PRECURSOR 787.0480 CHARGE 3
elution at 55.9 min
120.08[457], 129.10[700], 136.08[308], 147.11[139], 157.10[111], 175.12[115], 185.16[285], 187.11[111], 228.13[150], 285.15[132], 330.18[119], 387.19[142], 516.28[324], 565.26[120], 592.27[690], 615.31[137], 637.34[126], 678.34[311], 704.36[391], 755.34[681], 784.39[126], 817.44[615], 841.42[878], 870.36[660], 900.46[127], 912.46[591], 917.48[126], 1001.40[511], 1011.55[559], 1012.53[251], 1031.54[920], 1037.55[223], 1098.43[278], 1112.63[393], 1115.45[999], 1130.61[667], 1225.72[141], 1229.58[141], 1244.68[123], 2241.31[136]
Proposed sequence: LKAEDFIVDVINMDYGMQEK selected as M+1
Confidence in the match: 90%
Molecular formula: C104H164N24O34S2 | Calculated monoisotopic mass: 2357.1283 Da | Share of listed intensity explained: 62% | Backbone bonds with an ion: 10 of 19 | Observed mass: 2358.122 Da (M+1 peak)
Matched peaks:
120.08[457] (F immonium), 129.10[700] (y1-H2O), 136.08[308] (Y immonium), 147.11[139] (y1), 157.10[111] (n/a), 175.12[115] (n/a), 185.16[285] (n/a), 187.11[111] (n/a), 228.13[150] (int IN), 285.15[132] (n/a), 330.18[119] (n/a), 387.19[142] (y3-NH3), 516.28[324] (b9++), 565.26[120] (n/a), 592.27[690] (y5), 615.31[137] (n/a), 637.34[126] (n/a), 678.34[311] (n/a), 704.36[391] (b6), 755.34[681] (y6), 784.39[126] (n/a), 817.44[615] (b7), 841.42[878] (n/a), 870.36[660] (y7), 900.46[127] (n/a), 912.46[591] (n/a), 917.48[126] (n/a), 1001.40[511] (y8), 1011.55[559] (n/a), 1012.53[251] (n/a), 1031.54[920] (b9), 1037.55[223] (n/a), 1098.43[278] (y9-NH3), 1112.63[393] (n/a), 1115.45[999] (y9), 1130.61[667] (b10), 1225.72[141] (n/a), 1229.58[141] (n/a), 1244.68[123] (n/a), 2241.31[136] (n/a)

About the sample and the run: Sample species: Homo sapiens. Digestion of the proteins employed trypsin. Fragmentation used: HCD.